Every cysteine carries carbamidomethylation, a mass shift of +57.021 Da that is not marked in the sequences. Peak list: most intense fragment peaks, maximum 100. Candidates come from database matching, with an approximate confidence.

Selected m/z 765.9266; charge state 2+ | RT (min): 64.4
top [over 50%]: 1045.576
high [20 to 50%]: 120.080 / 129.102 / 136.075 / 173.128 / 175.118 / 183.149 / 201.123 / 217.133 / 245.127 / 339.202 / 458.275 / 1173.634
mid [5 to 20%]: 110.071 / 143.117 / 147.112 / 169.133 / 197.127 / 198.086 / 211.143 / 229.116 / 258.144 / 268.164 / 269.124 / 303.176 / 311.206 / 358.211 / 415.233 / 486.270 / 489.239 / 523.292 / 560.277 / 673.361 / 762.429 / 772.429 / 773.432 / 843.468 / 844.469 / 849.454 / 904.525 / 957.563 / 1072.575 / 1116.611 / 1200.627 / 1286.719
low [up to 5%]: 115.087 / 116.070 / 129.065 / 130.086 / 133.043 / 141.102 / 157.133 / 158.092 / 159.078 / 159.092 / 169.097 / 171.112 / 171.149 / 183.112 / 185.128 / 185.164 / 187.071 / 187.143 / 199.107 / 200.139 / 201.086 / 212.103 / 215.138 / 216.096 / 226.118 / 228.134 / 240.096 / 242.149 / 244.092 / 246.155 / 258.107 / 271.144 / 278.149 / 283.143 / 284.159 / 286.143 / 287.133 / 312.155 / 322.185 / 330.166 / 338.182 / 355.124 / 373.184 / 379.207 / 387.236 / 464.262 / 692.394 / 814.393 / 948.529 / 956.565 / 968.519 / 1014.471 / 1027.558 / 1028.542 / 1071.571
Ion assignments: 175.118 y1, 246.155 y2, 464.262 y4, 762.429 y7, 849.454 y8, 948.529 y9, 1045.576 y10, 523.292 y10++, 1116.611 y11, 1173.634 y12, 1286.719 y13, 692.394 y14++, 245.127 b2, 358.211 b3, 415.233 b4, 486.270 b5, 158.092 y1-NH3, 1027.558 y10-H2O, 1028.542 y10-NH3, 217.133 a2, 387.236 a4, 458.275 a5, 129.065 internal-GA, 141.102 internal-AP-CO, 143.117 internal-IG-CO, 169.097 internal-AP, 169.133 internal-PV-CO, 171.112 internal-IG, 183.149 internal-PI-CO, 197.127 internal-PV, 211.143 internal-PI, 226.118 internal-GAP, 242.149 internal-LQ, 258.144 internal-SGL, 268.164 internal-PIG, 284.159 internal-PVS, 339.202 internal-PIGA, 120.080 imm(F)
Top candidate: FPIGAPVSGLQAFAR (near certain, 99%)
PTMs: none
Molecular formula: C72H111N19O18
Theoretical neutral mass: 1529.8354 Da
Precursor mass error: +2.1 ppm
Intensity explained: 59%
Backbone bonds with an ion: 11 of 14
Protein match: Zeta-carotene desaturase, chloroplastic/chromoplastic (ZDS, B7FPC4)
Location: 182-196
Organism: Phaeodactylum tricornutum
Precursor neutral mass: 1529.839 Da
Residues whose order the peaks leave open: G9-Q11, A12-F13

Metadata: Organism of origin: Phaeodactylum tricornutum. Recorded for this sample: material: cells. Cleavage enzyme: trypsin. Measured on Q Exactive Plus.